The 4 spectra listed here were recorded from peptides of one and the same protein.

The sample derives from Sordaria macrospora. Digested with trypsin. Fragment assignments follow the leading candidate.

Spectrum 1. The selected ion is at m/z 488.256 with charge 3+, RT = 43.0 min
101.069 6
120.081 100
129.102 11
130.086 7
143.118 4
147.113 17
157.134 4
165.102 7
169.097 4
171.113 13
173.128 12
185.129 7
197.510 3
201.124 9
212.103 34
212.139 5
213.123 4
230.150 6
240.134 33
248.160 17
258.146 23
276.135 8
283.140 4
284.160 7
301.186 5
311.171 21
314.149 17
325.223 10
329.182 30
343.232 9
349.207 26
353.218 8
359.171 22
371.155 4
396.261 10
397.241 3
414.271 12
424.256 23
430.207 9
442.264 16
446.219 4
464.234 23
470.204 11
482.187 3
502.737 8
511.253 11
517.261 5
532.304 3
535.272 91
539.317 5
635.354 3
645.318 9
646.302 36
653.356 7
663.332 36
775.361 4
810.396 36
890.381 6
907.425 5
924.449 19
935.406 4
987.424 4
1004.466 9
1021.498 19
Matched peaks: imm. F (120.08) | y5 (535.27) | y6-NH3 (646.30) | y7 (810.40) | y6 (663.33) | internal PN (212.10) | b3-H2O (240.13) | internal GSIA (329.18) | y3 (349.21) | y4 (464.23) | b5-H2O (424.26) | b3 (258.15) | internal PNF (359.17) | y9 (1021.50) | y8 (924.45) | y1 (147.11) | y2 (248.16) | b5 (442.26) | b2 (171.11) | a5 (414.27) | internal SI-CO (173.13) | y9++ (511.25) | y1-H2O (129.10) | y9-NH3 (1004.47) | internal SI (201.12) | y6-H2O (645.32) | internal APNF (430.21) | b4-H2O (353.22) | internal FQ (276.14) | y9-NH3++ (502.74) | b7 (653.36) | internal IA (185.13) | y1-NH3 (130.09) | imm. Q (101.07) | a3 (230.15) | y5-H2O (517.26) | y8-NH3 (907.43) | b6 (539.32) | internal AP (169.10) | internal IA-CO (157.13) | a2 (143.12) | internal APN (283.14) | y4-H2O (446.22) | b7-H2O (635.35)
Match: LGSIAPNFQADTTK, 0.99

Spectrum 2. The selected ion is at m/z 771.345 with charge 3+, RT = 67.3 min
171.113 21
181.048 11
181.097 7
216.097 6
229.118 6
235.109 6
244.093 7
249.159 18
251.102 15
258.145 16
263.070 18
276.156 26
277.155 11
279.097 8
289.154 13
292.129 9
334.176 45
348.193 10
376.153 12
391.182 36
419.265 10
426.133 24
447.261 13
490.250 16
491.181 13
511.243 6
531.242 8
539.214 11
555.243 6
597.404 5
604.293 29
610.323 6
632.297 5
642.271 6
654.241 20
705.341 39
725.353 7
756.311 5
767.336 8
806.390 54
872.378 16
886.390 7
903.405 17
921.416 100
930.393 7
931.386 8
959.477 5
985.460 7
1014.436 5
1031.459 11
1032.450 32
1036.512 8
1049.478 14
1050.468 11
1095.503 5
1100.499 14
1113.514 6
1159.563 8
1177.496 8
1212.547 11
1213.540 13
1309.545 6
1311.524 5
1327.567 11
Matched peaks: y8 (921.42) | y7 (806.39) | b3 (334.18) | y6 (705.34) | y3 (391.18) | y9-NH3 (1032.45) | y5 (604.29) | y2 (276.16) | internal YDM[+15.9949] (426.13) | b2 (171.11) | internal DM[+15.9949] (263.07) | internal YL-CO (249.16) | y8-H2O (903.41) | b7 (872.38) | y4 (490.25) | y2-H2O (258.15) | internal YD-CO (251.10) | y9 (1049.48) | b9 (1100.50) | b4 (447.26) | internal DM[+15.9949]ID (491.18) | y10 isotope (1213.54) | internal DM[+15.9949]I (376.15) | y11 (1327.57) | internal LYDM[+15.9949] (539.21) | y10 (1212.55) | internal YL (277.16) | y9-H2O (1031.46) | internal AYL (348.19) | a4 (419.27) | internal YQ (292.13) | internal YD (279.10) | b6 (725.35) | internal QD (244.09) | b8 (985.46) | y11-H2O (1309.55) | internal YLYD (555.24) | b5 (610.32) | internal AY (235.11) | internal ID (229.12) | internal TN (216.10)
Match: VAYLYDM[+15.9949]IDYQDTTNVDEK, 0.99

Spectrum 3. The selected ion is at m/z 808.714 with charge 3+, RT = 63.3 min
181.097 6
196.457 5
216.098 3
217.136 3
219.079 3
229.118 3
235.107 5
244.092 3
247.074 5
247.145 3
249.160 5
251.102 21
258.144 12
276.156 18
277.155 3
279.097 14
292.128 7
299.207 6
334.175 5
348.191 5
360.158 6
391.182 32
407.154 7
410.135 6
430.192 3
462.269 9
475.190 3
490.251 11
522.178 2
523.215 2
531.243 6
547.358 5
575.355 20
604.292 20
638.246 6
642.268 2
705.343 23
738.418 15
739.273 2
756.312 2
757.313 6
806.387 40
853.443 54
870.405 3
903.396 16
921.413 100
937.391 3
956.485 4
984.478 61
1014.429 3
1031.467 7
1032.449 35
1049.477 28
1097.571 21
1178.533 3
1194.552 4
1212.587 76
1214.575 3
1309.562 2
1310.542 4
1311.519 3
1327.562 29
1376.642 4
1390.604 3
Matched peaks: y8 (921.41) | b10 (1212.59) | b8 (984.48) | b7 (853.44) | y7 (806.39) | y9-NH3 (1032.45) | y3 (391.18) | y11 (1327.56) | y9 (1049.48) | y6 (705.34) | internal YD-CO (251.10) | b9 (1097.57) | b5 (575.36) | y5 (604.29) | y2 (276.16) | y8-H2O (903.40) | b6 (738.42) | internal YD (279.10) | y2-H2O (258.14) | y4 (490.25) | b4 (462.27) | internal DYQ (407.15) | internal YQ (292.13) | y9-H2O (1031.47) | b3 (299.21) | internal DMI (360.16) | internal YDM (410.14) | a5 (547.36) | internal DM (247.07) | internal AY (235.11) | internal VAY (334.18) | internal YL-CO (249.16) | internal AYL (348.19) | y11-NH3 (1310.54) | a8 (956.49) | internal YL (277.16) | internal QD (244.09) | internal TNVD (430.19) | internal ID (229.12) | internal DM-CO (219.08) | internal TN (216.10) | y11-H2O (1309.56) | internal DYQD (522.18)
Match: KVAYLYDMIDYQDTTNVDEK, 0.99

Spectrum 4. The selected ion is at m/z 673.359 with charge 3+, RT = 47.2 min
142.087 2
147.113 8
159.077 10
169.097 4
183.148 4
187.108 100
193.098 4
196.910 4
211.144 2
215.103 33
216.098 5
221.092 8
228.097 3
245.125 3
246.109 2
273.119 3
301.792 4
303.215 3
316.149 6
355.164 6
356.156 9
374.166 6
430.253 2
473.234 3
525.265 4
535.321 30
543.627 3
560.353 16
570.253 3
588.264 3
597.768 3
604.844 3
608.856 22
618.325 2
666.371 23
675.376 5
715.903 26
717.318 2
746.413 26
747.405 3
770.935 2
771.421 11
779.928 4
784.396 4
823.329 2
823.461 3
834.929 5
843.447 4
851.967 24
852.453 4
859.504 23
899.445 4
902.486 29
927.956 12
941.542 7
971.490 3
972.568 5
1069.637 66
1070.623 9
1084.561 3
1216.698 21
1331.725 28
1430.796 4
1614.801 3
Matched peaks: a2 (187.11) | y9 (1069.64) | b2 (215.10) | y9++ (535.32) | y16++ (902.49) | y11 (1331.73) | y12++ (715.90) | y6 (746.41) | y15++ (851.97) | y11++ (666.37) | y7 (859.50) | y10++ (608.86) | y10 (1216.70) | y4 (560.35) | b17-NH3++ (927.96) | y13-NH3++ (771.42) | internal TG (159.08) | y1 (147.11) | b4-H2O (355.16) | b3 (316.15) | internal TGSQ (374.17) | y5 (675.38) | internal SQ (216.10) | y8 (972.57) | y13++ (779.93) | internal PI-CO (183.15) | y15-NH3++ (843.45) | y12 (1430.80) | b6 (588.26) | y14++ (823.46) | b6-H2O (570.25) | y2 (303.22) | internal TGS-H2O (228.10) | internal GSQ (273.12) | y7++ (430.25) | internal PI (211.14) | internal TGS (246.11) | y13-H2O++ (770.94)
Match: DVTGSQVDFPIIADKERK, 0.99

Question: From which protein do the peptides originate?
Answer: Thioredoxin domain-containing protein (SMACR_07435, A0A8S8ZLW2).

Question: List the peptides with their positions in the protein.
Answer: LGSIAPNFQADTTK (12-25), DVTGSQVDFPIIADKERK (93-110), KVAYLYDMIDYQDTTNVDEK (110-129), VAYLYDMIDYQDTTNVDEK (111-129).

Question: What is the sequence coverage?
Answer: Of 225 residues, they cover 51 (23%).